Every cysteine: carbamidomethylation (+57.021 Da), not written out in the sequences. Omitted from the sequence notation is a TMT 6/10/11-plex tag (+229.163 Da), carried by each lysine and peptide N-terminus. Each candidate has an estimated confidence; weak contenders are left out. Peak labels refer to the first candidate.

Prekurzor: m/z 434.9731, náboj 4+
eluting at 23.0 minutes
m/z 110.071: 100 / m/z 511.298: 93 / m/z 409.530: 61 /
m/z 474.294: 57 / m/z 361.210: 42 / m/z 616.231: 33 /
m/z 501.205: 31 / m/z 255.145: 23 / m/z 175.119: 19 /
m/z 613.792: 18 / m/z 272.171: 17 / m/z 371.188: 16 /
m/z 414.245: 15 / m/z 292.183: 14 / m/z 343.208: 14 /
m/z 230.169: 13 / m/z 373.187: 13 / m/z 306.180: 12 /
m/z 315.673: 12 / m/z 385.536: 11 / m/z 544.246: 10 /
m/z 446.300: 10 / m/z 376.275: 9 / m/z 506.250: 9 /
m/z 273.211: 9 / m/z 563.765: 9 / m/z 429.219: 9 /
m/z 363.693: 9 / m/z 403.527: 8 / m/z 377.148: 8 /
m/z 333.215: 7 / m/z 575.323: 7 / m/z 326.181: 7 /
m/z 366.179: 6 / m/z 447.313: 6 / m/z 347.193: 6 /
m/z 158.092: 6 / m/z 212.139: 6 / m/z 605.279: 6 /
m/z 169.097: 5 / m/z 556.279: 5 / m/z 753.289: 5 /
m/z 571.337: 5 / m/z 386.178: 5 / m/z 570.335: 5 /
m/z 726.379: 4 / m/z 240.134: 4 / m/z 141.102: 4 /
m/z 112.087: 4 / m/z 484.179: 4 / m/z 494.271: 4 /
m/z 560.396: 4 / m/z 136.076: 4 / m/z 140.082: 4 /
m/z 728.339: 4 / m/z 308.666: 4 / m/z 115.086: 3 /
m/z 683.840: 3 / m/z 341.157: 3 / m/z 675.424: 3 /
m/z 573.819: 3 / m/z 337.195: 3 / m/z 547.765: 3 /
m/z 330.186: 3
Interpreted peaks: {"175.12": "y1 +R", "272.17": "y2 +P", "343.21": "y3 +A", "414.25": "y4 +A", "511.30": "y5 +P", "506.25": "y9^2", "563.77": "y10^2 +D", "361.21": "b1 +M", "474.29": "b2 +L", "306.18": "b3^2 +H", "726.38": "b4 +D", "363.69": "b4^2", "556.28": "b7^2 +NRD", "371.19": "b7^3", "613.79": "b8^2 +D", "409.53": "b8^3", "158.09": "y1-NH3", "255.15": "y2-NH3", "326.18": "y3-NH3", "494.27": "y5-NH3", "547.77": "b7-NH3^2", "605.28": "b8-NH3^2", "333.22": "a1", "446.30": "a2", "141.10": "internal PA-CO", "169.10": "internal PA", "240.13": "internal PAA", "366.18": "internal LHD", "386.18": "internal DNR", "501.21": "internal DNRD", "110.07": "imm H", "112.09": "imm R-NH3", "230.17": "intact tag"}
ID: MLHDNRDDPAAPR, probability 99%
Precursor error: +0.3 ppm
Order not fixed by the main ion series: N5-D7

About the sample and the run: The sample is from Mus musculus. The sample: strain: C57BL/6N; sex: male and female mixed in TMT set. enzyme=trypsin. Note that the data were acquired on Orbitrap Exploris 240 with HCD fragmentation.